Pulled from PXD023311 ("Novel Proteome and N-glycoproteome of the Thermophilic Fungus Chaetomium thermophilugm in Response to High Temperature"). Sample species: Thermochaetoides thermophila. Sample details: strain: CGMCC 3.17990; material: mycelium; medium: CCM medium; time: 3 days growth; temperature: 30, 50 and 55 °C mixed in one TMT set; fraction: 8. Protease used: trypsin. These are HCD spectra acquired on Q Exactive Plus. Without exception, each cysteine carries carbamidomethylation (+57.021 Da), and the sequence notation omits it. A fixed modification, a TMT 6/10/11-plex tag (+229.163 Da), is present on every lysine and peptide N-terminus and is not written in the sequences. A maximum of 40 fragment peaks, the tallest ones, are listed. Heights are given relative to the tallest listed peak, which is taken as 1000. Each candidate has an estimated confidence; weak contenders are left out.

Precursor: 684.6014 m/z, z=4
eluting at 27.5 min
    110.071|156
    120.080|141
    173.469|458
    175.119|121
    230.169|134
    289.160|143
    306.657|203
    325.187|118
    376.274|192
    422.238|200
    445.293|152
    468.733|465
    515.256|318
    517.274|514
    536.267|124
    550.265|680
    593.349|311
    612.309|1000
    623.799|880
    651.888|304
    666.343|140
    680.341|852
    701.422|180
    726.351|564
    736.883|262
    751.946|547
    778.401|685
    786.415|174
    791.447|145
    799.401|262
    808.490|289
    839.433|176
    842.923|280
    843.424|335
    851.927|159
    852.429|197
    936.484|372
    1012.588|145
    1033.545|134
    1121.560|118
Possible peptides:
- VEPEDHYFLLTEPPLNPPENR (confident, 99%)
PTMs: only the fixed ones; Molecular formula: C122[13C]4H188N29[15N]O38; Monoisotopic mass: 2734.3805 Da; Matched intensity: 74%; Backbone bonds with an ion: 14 of 20; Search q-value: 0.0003; Species: Chaetomium thermophilum; Stretches of unproven order: V1-D5, T11-E12, P18-E19
Marked peaks: 612.309: y5; 623.799: b8++; 680.341: b9++; 778.401: b11-H2O++; 550.265: b7++; 726.351: y6; 517.274: y9++; 468.733: b6++; 936.484: y8; 843.424: b12-H2O++ isotope; 515.256: y4; 842.923: b12-H2O++; 799.401: b5; 736.883: b10++; 306.657: y5++; 422.238: internal-PPLN; 852.429: b12++ isotope; 839.433: y7; 851.927: b12++; 110.071: imm(H); 289.160: y2; 120.080: imm(F); 230.169: cleaved tag; 1033.545: y9; 175.119: y1; 325.187: internal-PLN